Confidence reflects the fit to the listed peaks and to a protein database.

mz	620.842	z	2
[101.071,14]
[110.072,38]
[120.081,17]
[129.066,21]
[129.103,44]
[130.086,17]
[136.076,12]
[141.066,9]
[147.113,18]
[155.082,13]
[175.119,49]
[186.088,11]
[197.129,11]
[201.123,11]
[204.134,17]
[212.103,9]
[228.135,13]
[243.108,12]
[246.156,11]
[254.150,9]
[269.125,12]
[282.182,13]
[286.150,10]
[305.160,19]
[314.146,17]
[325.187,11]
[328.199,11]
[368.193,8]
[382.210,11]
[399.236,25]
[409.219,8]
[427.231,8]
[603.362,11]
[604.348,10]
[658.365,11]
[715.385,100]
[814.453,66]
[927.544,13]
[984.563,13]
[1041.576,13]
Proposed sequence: AGAGGLVGNQAVAR
Conf.: secure
Elemental formula: C51H89N19O17
Bonds covered: 9 of 13
From protein: Tripartite tricarboxylate transporter family receptor (L490_0497, A0ABR4R776)
Taxon: Bordetella bronchiseptica
Measured neutral mass: 1239.669 Da
Order not shown by the fragments: A1-G2, N9-V12
Peaks accounted for: 101.071 a2, 129.066 b2, 175.119 y1, 186.088 int. GAG, 228.135 int. GGL, 243.108 int. NQ, 246.156 y2, 286.150 a5, 314.146 b5, 328.199 y3-NH3, 399.236 y4-NH3, 409.219 b6-H2O, 427.231 b6, 658.365 y6, 715.385 y7, 814.453 y8, 927.544 y9, 984.563 y10, 1041.576 y11

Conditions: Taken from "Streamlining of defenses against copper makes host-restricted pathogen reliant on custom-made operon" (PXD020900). Sample: Bordetella bronchiseptica. The peptides come from proteins digested with trypsin. For these measurements the instrument was Q Exactive.